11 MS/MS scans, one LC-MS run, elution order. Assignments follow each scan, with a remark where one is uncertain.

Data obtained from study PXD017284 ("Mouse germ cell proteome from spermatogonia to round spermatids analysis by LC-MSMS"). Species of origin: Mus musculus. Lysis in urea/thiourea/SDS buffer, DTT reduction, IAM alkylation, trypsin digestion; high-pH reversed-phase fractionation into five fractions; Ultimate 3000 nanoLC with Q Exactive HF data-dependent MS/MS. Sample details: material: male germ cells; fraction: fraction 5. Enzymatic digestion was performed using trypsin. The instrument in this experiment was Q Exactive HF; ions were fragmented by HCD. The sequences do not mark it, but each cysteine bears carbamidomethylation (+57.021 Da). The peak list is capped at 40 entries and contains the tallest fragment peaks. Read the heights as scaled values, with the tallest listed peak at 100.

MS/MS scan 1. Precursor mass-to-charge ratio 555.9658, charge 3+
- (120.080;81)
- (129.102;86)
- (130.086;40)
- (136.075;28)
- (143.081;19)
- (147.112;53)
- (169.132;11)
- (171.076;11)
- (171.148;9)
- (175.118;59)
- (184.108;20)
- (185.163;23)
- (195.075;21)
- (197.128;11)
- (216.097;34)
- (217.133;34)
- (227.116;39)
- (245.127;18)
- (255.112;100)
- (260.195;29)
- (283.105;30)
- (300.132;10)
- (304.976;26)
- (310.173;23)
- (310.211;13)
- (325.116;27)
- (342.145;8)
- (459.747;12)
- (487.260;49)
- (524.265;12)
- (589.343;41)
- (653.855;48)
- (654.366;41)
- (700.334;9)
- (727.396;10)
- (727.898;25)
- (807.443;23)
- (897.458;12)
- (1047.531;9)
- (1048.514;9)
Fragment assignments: 147.112 y1, 260.195 y2, 807.443 y8, 589.343 y11(2+), 653.855 y12(2+), 727.396 y13(2+), 129.102 y1-H2O, 130.086 y1-NH3, 195.075 b2-NH3, 342.145 b3-NH3, 184.108 a2, 120.080 immonium F, 727.898 y13(2+) M+1
Shortlist:
* NPFETIRPGGAHQLK isolated at M+1 (confidence 0.90)
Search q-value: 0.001 | Residues the ladder does not order: N1-P2, T5-R7, P8-Q13

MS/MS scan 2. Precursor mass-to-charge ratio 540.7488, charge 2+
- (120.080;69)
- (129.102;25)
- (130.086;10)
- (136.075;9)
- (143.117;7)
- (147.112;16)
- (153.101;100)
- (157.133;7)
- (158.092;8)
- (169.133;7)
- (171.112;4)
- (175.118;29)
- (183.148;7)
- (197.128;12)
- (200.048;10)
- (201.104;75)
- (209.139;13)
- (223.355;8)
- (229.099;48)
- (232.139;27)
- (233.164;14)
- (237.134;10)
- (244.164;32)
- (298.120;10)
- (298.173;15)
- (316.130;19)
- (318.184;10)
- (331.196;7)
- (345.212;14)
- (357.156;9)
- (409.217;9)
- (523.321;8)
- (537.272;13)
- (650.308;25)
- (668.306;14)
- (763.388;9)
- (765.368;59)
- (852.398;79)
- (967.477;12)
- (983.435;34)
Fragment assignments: 175.118 y1, 409.217 y3, 537.272 y4, 668.306 y5, 765.368 y6, 852.398 y7, 983.435 y8, 229.099 b2, 316.130 b3, 158.092 y1-NH3, 298.120 b3-H2O, 201.104 a2, 357.156 int(PMQ), 136.075 immonium Y
Shortlist:
* PMSPMQYAR (confidence 0.99)
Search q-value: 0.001 | Residues the ladder does not order: Y7-A8

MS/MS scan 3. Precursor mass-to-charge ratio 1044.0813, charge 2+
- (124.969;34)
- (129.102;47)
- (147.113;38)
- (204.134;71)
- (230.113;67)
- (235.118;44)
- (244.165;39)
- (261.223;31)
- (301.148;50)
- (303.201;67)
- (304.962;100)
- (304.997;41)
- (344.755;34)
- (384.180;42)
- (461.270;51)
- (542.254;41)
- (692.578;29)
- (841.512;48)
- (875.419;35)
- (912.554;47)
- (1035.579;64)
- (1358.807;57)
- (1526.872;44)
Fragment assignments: 147.113 y1, 204.134 y2, 303.201 y3, 461.270 y5, 841.512 y9, 912.554 y10, 1358.807 y14, 230.113 b3, 301.148 b4, 129.102 y1-H2O, 542.254 b7-H2O, 235.118 int(PH)
Shortlist:
* SAAAATSPAPHLVAGPLLGTVGK isolated at M+1 (confidence 0.90)
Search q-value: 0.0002 | Residues the ladder does not order: S1-A3, A5-A9, P10-V13, G15-L18, G19-T20

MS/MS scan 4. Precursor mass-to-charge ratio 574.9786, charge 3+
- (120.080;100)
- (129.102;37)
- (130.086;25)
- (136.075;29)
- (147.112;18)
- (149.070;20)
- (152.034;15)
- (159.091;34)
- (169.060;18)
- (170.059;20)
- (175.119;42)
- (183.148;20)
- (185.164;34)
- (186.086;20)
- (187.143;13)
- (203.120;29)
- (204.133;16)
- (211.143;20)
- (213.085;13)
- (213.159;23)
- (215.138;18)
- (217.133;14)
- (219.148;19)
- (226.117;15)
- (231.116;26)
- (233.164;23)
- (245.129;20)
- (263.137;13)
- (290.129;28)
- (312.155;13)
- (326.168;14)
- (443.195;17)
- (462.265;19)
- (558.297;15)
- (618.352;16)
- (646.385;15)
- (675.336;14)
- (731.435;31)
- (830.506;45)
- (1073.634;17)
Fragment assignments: -
Shortlist: not identified

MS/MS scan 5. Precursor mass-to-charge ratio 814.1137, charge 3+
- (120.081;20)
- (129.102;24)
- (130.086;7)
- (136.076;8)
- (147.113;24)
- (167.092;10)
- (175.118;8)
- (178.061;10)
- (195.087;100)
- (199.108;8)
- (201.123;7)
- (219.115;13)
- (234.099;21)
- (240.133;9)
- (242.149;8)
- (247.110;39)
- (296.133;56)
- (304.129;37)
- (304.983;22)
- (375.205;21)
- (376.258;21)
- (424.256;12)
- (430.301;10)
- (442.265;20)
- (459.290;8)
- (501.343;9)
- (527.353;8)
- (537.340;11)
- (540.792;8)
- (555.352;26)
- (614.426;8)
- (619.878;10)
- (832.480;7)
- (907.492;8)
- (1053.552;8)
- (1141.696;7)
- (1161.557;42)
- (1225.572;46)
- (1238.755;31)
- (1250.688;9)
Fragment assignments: 147.113 y1, 459.290 y4, 1141.696 y10, 1238.755 y11, 619.878 y11(2+), 195.087 b2, 296.133 b3, 129.102 y1-H2O, 130.086 y1-NH3, 442.265 y4-NH3, 555.352 y5-NH3, 167.092 a2, 199.108 int(TP), 201.123 int(TV), 136.076 immonium Y
Shortlist:
* GHTPEGTALTVHPPVLPYIVNVK isolated at M+1 (confidence 0.90)
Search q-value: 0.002 | Residues the ladder does not order: G1-H2, P4-H12, P14-I19, V20-V22

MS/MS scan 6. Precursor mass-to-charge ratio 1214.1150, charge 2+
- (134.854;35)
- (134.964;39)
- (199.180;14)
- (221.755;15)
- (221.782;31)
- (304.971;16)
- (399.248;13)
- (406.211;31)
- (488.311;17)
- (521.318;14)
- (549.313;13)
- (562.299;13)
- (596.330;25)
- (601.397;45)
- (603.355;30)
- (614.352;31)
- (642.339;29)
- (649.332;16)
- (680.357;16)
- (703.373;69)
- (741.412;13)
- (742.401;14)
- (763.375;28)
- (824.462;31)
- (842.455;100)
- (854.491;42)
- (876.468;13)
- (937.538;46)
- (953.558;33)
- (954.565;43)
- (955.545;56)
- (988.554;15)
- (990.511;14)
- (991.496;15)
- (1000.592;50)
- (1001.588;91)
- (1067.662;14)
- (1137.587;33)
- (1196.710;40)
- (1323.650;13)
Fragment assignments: 406.211 y3, 562.299 y5, 649.332 y6, 763.375 y7, 876.468 y8, 990.511 y9, 549.313 b5, 680.357 b6, 1137.587 b10, 1323.650 b11, 991.496 b9-H2O, 199.180 a2, 521.318 a5
Shortlist:
* ILNAHMESLQWINLNSGVMQK isolated at M+1 (confidence 0.99)
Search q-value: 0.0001 | Residues the ladder does not order: I1-H5, E7-Q10, G17-V18, M19-K21

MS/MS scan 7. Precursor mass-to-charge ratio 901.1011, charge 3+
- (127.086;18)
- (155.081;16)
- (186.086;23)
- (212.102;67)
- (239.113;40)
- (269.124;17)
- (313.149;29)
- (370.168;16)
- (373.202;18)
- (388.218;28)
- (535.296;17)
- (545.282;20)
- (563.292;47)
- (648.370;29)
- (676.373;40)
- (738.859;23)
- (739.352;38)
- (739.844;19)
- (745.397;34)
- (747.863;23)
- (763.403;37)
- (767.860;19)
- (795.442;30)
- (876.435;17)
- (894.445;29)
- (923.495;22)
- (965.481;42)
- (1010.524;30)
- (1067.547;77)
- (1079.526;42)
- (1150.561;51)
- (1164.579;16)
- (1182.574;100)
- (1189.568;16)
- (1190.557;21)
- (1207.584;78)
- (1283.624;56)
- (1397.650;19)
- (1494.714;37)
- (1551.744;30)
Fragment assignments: -
Shortlist: unidentified

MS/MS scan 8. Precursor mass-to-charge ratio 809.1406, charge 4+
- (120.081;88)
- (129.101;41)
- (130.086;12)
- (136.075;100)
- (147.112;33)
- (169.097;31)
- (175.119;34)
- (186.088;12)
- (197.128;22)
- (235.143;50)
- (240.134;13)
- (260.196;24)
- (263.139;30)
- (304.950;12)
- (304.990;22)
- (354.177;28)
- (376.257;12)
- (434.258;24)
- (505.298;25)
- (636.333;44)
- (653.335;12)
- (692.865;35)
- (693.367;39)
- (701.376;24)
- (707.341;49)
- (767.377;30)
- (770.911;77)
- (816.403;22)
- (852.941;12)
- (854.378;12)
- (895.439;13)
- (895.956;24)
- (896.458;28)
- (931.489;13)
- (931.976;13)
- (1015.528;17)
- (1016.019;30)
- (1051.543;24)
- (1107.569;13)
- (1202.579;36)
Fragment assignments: 147.112 y1, 260.196 y2, 434.258 y4, 505.298 y5, 636.333 y6, 767.377 y7, 895.439 y8, 707.341 b6, 354.177 b6(2+), 854.378 b7, 129.101 y1-H2O, 130.086 y1-NH3, 120.081 immonium F
Shortlist:
* QLHEQAM[Oxidation]QFGQLLTHLDTTQQMMASSLK isolated at M+2 (confidence 0.85)
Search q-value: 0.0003 | Residues the ladder does not order: Q1-A6, Q8-Q20

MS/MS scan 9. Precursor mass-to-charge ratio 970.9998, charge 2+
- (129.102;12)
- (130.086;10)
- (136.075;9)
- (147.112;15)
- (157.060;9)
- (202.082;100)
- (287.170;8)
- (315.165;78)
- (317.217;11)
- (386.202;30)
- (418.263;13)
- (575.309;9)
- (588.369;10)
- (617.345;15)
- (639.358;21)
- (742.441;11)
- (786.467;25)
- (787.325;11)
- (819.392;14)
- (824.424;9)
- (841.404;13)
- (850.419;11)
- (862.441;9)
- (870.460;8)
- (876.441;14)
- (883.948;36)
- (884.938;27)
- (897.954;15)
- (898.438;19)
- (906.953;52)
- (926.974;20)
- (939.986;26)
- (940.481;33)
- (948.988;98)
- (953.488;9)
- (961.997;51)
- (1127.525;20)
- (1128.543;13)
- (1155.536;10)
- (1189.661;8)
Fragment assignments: -
Shortlist: no peptide assigned

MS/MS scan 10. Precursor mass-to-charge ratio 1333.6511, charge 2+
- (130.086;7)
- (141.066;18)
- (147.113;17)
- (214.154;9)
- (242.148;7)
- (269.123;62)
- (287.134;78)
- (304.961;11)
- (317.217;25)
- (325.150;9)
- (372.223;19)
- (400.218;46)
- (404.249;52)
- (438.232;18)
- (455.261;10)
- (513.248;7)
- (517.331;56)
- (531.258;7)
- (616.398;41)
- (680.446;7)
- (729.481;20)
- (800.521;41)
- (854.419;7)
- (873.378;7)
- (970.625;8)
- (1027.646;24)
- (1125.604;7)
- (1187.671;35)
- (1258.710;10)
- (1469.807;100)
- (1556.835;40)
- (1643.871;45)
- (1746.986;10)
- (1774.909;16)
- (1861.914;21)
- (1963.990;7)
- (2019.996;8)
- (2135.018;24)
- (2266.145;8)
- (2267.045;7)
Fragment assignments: 147.113 y1, 317.217 y3, 404.249 y4, 517.331 y5, 616.398 y6, 729.481 y7, 800.521 y8, 970.625 y10, 1027.646 y11, 1187.671 y12, 1258.710 y13, 1469.807 y15, 1556.835 y16, 1643.871 y17, 1774.909 y18, 2019.996 y21, 2135.018 y22, 287.134 b3, 400.218 b4, 531.258 b5, 130.086 y1-NH3, 141.066 b2-H2O, 269.123 b3-H2O, 513.248 b5-H2O, 873.378 b9-H2O, 372.223 a4, 214.154 int(QL-CO), 242.148 int(QL)
Shortlist:
* GTQLMN[Deamidated]GTSMSSPNACGGIALVLSGLK isolated at M+1 (confidence 0.90)
Residues the ladder does not order: G1-Q3, G7-S9, P13-N14, G18-I19, G25-L26

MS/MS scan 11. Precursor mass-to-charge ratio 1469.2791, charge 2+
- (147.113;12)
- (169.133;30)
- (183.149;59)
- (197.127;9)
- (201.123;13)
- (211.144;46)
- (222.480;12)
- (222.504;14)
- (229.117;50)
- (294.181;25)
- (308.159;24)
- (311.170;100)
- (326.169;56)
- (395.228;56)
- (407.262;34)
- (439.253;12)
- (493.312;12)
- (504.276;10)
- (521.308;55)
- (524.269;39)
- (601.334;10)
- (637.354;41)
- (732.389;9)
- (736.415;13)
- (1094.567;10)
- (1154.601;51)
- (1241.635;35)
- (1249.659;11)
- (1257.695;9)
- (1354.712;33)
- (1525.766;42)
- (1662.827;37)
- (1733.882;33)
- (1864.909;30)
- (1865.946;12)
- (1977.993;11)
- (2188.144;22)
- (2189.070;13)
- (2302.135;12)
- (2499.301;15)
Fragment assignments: 147.113 y1, 294.181 y2, 395.228 y3, 524.269 y4, 637.354 y5, 736.415 y6, 1154.601 y10, 1241.635 y11, 1354.712 y12, 1525.766 y14, 1662.827 y15, 1733.882 y16, 1864.909 y17, 1977.993 y18, 2188.144 y20, 1094.567 y20(2+), 2302.135 y21, 1249.659 y23(2+), 229.117 b2, 326.169 b3, 439.253 b4, 308.159 b3-H2O, 732.389 b7-NH3, 1257.695 b12-NH3, 201.123 a2, 169.133 int(VP-CO), 183.149 int(PL-CO), 197.127 int(VP), 211.144 int(PL), 311.170 int(PVN), 407.262 int(VPLP), 521.308 int(PLPVN)
Shortlist:
* EVPLPVNPILMAHGNISPSAYVLETFK isolated at M+1 (confidence 0.95)
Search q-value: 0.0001 | Residues the ladder does not order: E1-V2, P5-V6, P8-I9, G14-N15, P18-Y21